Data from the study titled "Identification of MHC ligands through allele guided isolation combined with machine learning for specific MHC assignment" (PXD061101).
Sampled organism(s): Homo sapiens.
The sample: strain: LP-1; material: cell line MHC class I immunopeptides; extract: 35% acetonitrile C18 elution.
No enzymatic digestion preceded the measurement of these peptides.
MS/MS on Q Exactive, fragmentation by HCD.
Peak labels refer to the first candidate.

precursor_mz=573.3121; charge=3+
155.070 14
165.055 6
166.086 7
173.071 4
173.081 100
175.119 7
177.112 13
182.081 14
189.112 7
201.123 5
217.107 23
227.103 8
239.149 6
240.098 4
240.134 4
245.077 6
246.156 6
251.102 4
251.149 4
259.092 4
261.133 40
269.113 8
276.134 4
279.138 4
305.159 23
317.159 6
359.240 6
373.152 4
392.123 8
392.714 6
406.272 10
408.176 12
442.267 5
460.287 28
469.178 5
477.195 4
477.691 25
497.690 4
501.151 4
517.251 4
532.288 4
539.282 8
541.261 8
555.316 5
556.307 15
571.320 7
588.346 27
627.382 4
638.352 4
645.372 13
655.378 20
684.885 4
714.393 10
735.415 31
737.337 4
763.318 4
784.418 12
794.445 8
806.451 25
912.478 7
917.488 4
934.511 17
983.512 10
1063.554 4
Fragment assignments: 175.12 (y1), 240.13 (b2-18), 246.16 (y2), 359.24 (y3), 392.71 (b7(2+)), 442.27 (b4), 460.29 (y4), 539.28 (b5-17), 556.31 (b5), 571.32 (y5-17), 588.35 (y5), 627.38 (a6), 638.35 (b6-17), 655.38 (b6), 735.42 (y6), 784.42 (b7), 806.45 (y7), 912.48 (b8), 917.49 (y8-17), 934.51 (y8), 983.51 (b9), 1063.55 (y9)
Possible sequences:
#1 KEAINVEQAFQTIAR, probability 99%
Modified residues: none
Molecular formula: C75H124N22O24
Mass error: -0.8 ppm
Intensity explained: 36%
Bond coverage: 11 of 14
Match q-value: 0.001
Taxon: Homo sapiens